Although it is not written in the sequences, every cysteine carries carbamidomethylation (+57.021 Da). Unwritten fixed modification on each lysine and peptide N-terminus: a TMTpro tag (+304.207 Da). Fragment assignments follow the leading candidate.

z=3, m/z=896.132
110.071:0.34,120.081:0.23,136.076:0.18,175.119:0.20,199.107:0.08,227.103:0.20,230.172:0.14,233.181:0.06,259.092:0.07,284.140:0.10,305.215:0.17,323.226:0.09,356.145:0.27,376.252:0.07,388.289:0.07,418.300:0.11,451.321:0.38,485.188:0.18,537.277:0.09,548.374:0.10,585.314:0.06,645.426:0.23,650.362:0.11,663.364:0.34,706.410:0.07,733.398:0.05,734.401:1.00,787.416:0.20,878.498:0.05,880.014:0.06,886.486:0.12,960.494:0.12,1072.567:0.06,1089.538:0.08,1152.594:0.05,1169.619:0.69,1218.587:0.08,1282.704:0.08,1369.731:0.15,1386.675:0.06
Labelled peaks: 175.119 [y1]; 537.277 [y4]; 650.362 [y5]; 787.416 [y6]; 886.486 [y7]; 1072.567 [y8]; 1169.619 [y9]; 585.314 [y9++]; 1282.704 [y10]; 1369.731 [y11]; 376.252 [b1]; 663.364 [b4]; 734.401 [b5]; 960.494 [b7]; 1089.538 [b8]; 1218.587 [b9]; 1152.594 [y9-NH3]; 1386.675 [b11-H2O]; 706.410 [a5]; 199.107 [internal PE-CO]; 227.103 [internal PE]; 259.092 [internal EE]; 284.140 [internal PW]; 356.145 [internal PEE]; 485.188 [internal PEEE]; 110.071 [immonium H]; 136.076 [immonium Y]; 305.215 [intact tag]
Best hit: AASEAPEEEVSLPWVHLAYQR, very high, 99%
Mods: only the fixed ones | Share of listed intensity explained: 77% | Bond coverage: 15 of 20 | Source protein: E3 ubiquitin-protein ligase RNF213 (RNF213, Q63HN8) | Species: Homo sapiens | Neutral mass: 2685.374 Da

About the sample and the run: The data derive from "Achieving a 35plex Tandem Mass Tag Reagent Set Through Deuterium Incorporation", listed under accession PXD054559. Organism: Homo sapiens. Conditions of this sample: material: cells. The enzyme used for digestion was trypsin. Fragmented by HCD.